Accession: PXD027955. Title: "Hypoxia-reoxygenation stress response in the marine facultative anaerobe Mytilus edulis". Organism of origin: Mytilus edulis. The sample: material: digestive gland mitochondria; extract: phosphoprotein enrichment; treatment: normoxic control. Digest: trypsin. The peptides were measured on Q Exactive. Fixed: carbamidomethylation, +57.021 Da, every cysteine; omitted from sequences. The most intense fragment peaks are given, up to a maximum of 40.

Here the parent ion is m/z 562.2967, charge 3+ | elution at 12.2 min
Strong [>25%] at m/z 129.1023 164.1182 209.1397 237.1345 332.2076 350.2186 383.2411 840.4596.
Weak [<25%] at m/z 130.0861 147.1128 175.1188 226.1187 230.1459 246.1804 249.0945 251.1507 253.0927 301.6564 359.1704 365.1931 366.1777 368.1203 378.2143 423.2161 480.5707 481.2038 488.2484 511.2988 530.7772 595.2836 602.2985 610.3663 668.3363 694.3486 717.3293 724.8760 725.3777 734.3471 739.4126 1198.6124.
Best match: HVLHDDKTEVQHVK [99%]
Mods: none
Elemental formula: C73H117N23O23
Intensity explained: 81%
Bond coverage: 12 of 13
Labelled peaks: 129.1023: y1-H2O, 130.0861: y1-NH3, 147.1128: y1, 209.1397: a2, 237.1345: b2, 246.1804: y2, 251.1507: internal LH, 253.0927: internal HD, 301.6564: b5 2+, 332.2076: b3-H2O, 350.2186: b3, 359.1704: b6 2+, 365.1931: internal VQH, 366.1777: internal LHD, 368.1203: internal HDD, 383.2411: y3, 423.2161: b7 2+, 481.2038: internal LHDD, 511.2988: y4, 602.2985: b5, 610.3663: y5, 668.3363: y11 2+, 717.3293: b6, 724.8760: y12 2+, 725.3777: y12 2+ M+1, 739.4126: y6, 840.4596: y7, 1198.6124: y10